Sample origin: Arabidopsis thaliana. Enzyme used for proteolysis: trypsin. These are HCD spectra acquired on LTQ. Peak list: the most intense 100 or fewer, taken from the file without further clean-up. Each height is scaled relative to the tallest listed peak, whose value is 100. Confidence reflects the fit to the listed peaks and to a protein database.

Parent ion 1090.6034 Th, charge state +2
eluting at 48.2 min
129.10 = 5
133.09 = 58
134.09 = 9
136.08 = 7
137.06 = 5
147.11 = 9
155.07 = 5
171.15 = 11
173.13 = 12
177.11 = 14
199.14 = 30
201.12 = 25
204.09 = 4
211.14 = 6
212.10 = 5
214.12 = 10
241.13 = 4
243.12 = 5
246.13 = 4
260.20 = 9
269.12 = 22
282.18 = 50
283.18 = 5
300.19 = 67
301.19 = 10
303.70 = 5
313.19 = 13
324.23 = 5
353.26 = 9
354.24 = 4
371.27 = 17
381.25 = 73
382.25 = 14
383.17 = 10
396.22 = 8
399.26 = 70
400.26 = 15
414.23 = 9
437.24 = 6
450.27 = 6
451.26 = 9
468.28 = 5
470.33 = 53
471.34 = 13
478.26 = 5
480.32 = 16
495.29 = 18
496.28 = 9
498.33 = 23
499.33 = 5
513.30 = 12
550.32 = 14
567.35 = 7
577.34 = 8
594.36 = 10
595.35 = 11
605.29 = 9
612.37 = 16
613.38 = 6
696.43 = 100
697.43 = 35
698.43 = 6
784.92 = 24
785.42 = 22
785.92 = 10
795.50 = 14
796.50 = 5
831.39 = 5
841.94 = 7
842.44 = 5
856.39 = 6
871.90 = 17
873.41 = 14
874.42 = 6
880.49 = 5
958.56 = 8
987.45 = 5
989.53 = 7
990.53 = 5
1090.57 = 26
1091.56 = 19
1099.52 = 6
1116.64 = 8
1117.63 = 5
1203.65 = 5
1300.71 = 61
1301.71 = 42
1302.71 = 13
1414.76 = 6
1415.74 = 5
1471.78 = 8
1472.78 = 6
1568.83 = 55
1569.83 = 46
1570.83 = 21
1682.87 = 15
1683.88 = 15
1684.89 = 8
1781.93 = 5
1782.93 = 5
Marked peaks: 147.11 y1, 260.20 y2, 470.33 y4, 696.43 y6, 795.50 y7, 958.56 y8, 1116.64 y10, 1203.65 y11, 1300.71 y12, 1414.76 y13, 1471.78 y14, 1568.83 y15, 784.92 y15++, 1682.87 y16, 841.94 y16++, 1781.93 y17, 199.14 b2, 300.19 b3, 399.26 b4, 498.33 b5, 612.37 b6, 880.49 b9, 129.10 y1-H2O, 282.18 b3-H2O, 381.25 b4-H2O, 480.32 b5-H2O, 594.36 b6-H2O, 595.35 b6-NH3, 171.15 a2, 371.27 a4, 173.13 VT-CO internal, 201.12 VT internal, 211.14 PL internal, 212.10 NP internal, 214.12 VN internal, 269.12 NPG internal, 313.19 VVN internal, 324.23 PLL internal, 383.17 NPGN internal, 437.24 PEPL internal, 550.32 PEPLL internal, 605.29 PSGTYV internal, 136.08 imm(Y), 283.18 b3-H2O M+1, 301.19 b3 M+1, 382.25 b4-H2O M+1, 400.26 b4 M+1, 471.34 y4 M+1, 499.33 b5 M+1, 613.38 b6 M+1, 697.43 y6 M+1, 698.43 y6 M+2, 785.42 y15++ M+1, 785.92 y15++ M+2, 796.50 y7 M+1, 842.44 y16++ M+1, 1117.63 y10 M+1, 1301.71 y12 M+1, 1302.71 y12 M+2, 1472.78 y14 M+1, 1569.83 y15 M+1, 1570.83 y15 M+2, 1683.88 y16 M+1, 1684.89 y16 M+2, 1782.93 y17 M+1
Likeliest peptide: VVTVVNPGNPSGTYVPEPLLK [secure, 99%]
Modified residues: none; Chemical formula: C100H162N24O30; Intensity explained: 78%; Observed mass: 2179.192 Da; Order not shown by the fragments: G12-T13, P16-E17, P18-L19